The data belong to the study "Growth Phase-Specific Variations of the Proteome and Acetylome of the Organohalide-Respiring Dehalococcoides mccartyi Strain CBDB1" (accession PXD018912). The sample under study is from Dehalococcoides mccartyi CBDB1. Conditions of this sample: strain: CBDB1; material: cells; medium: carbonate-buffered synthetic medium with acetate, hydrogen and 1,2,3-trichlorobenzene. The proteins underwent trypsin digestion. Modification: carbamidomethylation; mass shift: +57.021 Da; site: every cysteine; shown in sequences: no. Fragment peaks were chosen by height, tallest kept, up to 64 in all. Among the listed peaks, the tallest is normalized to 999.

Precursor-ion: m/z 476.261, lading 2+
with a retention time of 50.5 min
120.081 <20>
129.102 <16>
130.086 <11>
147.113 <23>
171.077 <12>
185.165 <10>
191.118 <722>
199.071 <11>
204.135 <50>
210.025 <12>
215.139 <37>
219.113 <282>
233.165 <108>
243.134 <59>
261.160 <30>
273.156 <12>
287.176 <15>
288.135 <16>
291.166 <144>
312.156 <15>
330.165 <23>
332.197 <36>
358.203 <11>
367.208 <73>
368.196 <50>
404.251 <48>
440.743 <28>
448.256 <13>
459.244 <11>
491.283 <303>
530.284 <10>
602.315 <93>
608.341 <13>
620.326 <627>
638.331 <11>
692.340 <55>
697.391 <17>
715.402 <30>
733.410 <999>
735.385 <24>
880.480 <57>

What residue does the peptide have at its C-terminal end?
Lysine [K].

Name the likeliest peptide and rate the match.
1) AFIESLSGK | 99%

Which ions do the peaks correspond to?
  733.410 y7
  191.118 a2
  620.326 y6
  491.283 y5
  219.113 b2
  291.166 y3
  233.165 int FI-CO
  602.315 y6-H2O
  367.208 y7^2+
  243.134 int IE
  880.480 y8
  204.135 y2
  404.251 y4
  215.139 int IE-CO
  332.197 b3
  261.160 int FI
  715.402 y7-H2O
  440.743 y8^2+
  330.165 int IES
  147.113 y1
  120.081 imm F
  129.102 y1-H2O
  312.156 int IES-H2O
  273.156 y3-H2O
  130.086 y1-NH3
  358.203 y7-H2O^2+

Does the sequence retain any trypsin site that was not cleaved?
Zero.

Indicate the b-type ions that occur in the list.
b2 and b3.

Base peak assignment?
At m/z 733.410: y7, corresponding to the last 7 residues (IESLSGK), charge 1+.

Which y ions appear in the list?
y1, y2, y3, y4, y5, y6, y7 and y8.